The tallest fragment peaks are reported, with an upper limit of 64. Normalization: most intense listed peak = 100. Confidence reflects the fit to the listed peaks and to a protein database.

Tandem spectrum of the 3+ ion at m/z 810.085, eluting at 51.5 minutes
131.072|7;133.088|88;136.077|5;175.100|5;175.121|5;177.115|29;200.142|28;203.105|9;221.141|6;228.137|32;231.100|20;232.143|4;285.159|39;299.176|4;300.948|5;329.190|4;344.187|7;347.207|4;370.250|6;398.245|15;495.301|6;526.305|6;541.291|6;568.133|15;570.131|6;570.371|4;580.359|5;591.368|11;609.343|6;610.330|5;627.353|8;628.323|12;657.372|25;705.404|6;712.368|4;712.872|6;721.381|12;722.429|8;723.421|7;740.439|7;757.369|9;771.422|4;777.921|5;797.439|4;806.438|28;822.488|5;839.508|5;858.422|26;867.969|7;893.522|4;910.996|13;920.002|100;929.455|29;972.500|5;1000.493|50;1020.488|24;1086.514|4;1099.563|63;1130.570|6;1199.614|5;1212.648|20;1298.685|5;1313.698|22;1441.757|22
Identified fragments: [(175.121, "y1+ +R"), (232.143, "y2+ +G"), (657.372, "y6+"), (329.190, "y6++"), (771.422, "y7+ +N"), (972.500, "y9+ +NS"), (1130.570, "y11+ +GT"), (1099.563, "y20++"), (231.100, "b2+ +TE"), (344.187, "b3+ +I"), (1086.514, "b9+"), (1199.614, "b10+ +I"), (1298.685, "b11+ +V"), (203.105, "a2+"), (136.077, "Imm-Y")]
Peptide call: TEIIDVDHYIVGTNSNPNTIGR
How sure: highly likely
Competing matches: nothing close
Modified residues: none | Formula: C104H166N30O37 | Matched intensity: 18% | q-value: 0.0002 | Protein: histidine kinase (walK, A0AAW9JX07) | Neutral mass: 2427.233 Da

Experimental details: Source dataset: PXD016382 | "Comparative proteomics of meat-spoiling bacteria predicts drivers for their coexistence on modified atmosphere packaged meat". Sample details: material: bacterial cells; medium: meat simulation medium; time: exponential growth phase. Digest: trypsin. Fragmentation: HCD; instrument: Q Exactive HF-X.